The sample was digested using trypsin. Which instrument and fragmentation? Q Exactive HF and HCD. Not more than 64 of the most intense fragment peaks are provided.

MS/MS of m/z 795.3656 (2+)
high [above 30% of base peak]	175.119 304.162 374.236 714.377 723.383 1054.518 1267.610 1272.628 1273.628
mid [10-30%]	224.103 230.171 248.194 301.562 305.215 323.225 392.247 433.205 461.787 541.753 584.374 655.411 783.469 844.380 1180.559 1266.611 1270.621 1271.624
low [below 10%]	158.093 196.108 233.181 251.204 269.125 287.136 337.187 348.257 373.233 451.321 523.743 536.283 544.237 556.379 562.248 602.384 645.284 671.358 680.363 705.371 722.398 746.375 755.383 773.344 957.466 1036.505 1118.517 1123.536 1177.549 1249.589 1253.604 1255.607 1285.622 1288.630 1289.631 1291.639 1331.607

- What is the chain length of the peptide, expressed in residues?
  10 amino acid residues.

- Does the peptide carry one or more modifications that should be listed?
  Yes: a TMTpro tag on the N-terminus, phosphorylation on S1 and oxidation on M6.

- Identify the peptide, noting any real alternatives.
  * [TMTpro]-S[Phospho]PLAQM[Oxidation]EEER - very strong

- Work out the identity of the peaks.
  158.093 y1-NH3; 175.119 y1; 287.136 y2-NH3; 304.162 y2; 305.215 tag ion; 433.205 y3; 544.237 y4-H2O; 562.248 y4; 584.374 b3-H3PO4; 645.284 y5-CH4SO; 655.411 b4-H3PO4; 746.375 prec-H3PO4²⁺; 773.344 y6-CH4SO; 783.469 b5-H3PO4; 844.380 y7-CH4SO; 957.466 y8-CH4SO; 1054.518 y9-CH4SO; 1118.517 y9

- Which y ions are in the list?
  y1, y2, y3, y4 and y9.

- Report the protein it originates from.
  Septin-7 (Septin7, O55131), residues 333 to 342.

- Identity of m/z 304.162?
  The identity of the m/z 304.162 peak is y2: the last 2 residues (ER), charge 1+.

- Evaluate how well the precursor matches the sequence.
  m/z calculated: 795.3637. Resulting error: +2.4 ppm.